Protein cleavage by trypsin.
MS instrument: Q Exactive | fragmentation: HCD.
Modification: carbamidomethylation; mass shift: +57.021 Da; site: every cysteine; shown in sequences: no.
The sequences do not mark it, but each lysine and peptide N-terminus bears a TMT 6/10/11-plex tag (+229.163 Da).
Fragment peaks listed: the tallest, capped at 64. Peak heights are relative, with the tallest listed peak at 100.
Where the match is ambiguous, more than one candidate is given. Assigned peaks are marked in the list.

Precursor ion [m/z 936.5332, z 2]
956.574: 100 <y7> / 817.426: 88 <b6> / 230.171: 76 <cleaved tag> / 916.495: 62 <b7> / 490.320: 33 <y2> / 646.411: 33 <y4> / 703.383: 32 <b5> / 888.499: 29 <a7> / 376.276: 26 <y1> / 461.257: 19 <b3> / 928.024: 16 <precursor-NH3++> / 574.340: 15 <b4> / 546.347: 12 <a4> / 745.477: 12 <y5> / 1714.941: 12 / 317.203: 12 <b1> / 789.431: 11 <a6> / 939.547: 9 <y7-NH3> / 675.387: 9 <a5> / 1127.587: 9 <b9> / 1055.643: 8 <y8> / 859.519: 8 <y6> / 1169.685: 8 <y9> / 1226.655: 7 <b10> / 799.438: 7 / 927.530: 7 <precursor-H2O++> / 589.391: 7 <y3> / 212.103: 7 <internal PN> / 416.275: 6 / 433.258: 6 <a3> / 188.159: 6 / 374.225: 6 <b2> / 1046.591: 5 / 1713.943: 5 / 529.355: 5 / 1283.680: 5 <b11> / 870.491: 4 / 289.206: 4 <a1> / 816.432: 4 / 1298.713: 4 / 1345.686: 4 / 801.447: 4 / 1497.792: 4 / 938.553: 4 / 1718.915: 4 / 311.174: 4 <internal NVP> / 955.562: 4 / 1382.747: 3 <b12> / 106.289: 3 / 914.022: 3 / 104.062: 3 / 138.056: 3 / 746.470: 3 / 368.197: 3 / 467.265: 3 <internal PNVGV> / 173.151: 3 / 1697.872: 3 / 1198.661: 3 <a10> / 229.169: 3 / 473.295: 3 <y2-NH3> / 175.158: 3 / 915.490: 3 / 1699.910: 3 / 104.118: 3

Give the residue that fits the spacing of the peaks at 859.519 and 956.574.
The two peaks differ by 97.055; this matches proline (P), residue mass 97.053.

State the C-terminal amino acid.
Lysine, symbol K.

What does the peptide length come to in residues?
Number of residues: 14.

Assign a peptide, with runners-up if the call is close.
SGSLENVPNVGVNK - very high

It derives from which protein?
Biliverdin reductase A (BLVRA, P53004), residues 235 to 248.

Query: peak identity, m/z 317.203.
The signal at m/z 317.203 is annotated b1: the first residue (S), charge 1+.